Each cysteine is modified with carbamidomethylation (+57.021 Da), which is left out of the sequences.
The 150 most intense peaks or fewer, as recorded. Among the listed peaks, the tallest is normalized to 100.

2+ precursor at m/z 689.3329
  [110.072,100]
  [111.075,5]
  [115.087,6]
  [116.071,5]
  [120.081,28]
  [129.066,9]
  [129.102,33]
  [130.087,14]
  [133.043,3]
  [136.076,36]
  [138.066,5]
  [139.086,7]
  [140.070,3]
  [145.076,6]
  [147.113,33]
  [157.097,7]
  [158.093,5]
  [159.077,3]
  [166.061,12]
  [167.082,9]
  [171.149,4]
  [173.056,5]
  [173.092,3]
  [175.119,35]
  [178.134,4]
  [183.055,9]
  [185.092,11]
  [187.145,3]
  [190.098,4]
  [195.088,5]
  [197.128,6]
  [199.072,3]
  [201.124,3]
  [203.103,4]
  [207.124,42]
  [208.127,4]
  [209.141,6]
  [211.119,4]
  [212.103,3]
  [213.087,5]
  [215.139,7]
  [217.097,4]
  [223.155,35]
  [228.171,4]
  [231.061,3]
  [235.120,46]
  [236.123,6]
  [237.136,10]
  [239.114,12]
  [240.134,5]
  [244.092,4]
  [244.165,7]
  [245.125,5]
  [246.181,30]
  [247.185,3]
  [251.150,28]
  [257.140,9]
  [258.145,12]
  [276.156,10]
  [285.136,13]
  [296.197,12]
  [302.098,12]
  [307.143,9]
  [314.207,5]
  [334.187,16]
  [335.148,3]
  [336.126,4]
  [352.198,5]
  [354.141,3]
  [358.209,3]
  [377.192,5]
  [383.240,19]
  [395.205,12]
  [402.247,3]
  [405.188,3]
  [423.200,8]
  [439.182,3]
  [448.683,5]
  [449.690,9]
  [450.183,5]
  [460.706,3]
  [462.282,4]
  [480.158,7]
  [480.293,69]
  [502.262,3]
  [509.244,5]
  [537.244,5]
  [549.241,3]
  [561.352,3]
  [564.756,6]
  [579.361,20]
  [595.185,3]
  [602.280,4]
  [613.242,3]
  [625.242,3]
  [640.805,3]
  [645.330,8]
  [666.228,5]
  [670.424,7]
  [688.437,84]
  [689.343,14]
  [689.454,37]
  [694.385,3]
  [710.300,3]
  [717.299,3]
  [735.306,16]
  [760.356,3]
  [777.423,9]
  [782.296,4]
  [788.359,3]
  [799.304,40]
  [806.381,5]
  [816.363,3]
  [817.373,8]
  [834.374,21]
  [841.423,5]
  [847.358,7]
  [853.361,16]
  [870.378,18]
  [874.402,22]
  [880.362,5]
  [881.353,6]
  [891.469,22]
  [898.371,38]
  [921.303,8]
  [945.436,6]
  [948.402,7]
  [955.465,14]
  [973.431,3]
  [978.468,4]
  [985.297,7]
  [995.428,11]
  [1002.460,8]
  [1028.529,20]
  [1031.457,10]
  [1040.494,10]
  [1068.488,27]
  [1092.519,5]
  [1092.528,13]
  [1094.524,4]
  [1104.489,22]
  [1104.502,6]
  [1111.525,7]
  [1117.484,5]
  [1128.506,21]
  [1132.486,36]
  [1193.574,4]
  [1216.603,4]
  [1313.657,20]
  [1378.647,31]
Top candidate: PSTHNM[Oxidation]DVPHVK (prob. 99%)
Explained intensity: 44%
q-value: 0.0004
From protein: Eukaryotic translation initiation factor 5A (eIF-5A, P62925)
Residues: 76-87
Cleavage: one end was not made by the enzyme
Residues the ladder does not order: none
Fragment ions: imm. H at 110.072, imm. H M+1 at 111.075, y1-H2O at 129.102, y1-NH3 at 130.087, y1 at 147.113, a2 at 157.097, b2-H2O at 167.082, b2 at 185.092, y2-H2O at 228.171, y2 at 246.181, y2 M+1 at 247.185, a3 at 258.145, internal-VPH at 334.187, y3 at 383.240, a4 at 395.205, b4-H2O at 405.188, b4 at 423.200, b8(2+) at 449.690, y4-H2O at 462.282, y4 at 480.293, a5 at 509.244, b5 at 537.244, y5 at 579.361, y11(2+) at 640.805, y6 at 694.385, b7-CH4SO at 735.306, y7-CH4SO at 777.423, b7 at 799.304, b8-CH4SO at 834.374, y7 at 841.423, a8 at 870.378, b8-H2O at 880.362, b8-NH3 at 881.353, y8-CH4SO at 891.469, b8 at 898.371, y8 at 955.465, b9 at 995.428, y9-CH4SO at 1028.529, b10-CH4SO at 1068.488, y9 at 1092.528, a10 at 1104.489, b10 at 1132.486, y10 at 1193.574, y11-CH4SO at 1216.603

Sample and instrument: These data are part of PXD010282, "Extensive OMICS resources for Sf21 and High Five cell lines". The study covers Spodoptera frugiperda and Trichoplusia ni. Sample details: strain: Sf21; material: cells; extract: tryptic peptides, high pH reversed-phase prefractionated; method: MaxQuant Andromeda peak list, HCD FTMS. The protein sample was treated with trypsin for digestion. Note that fragments of known charge are reported as if singly charged.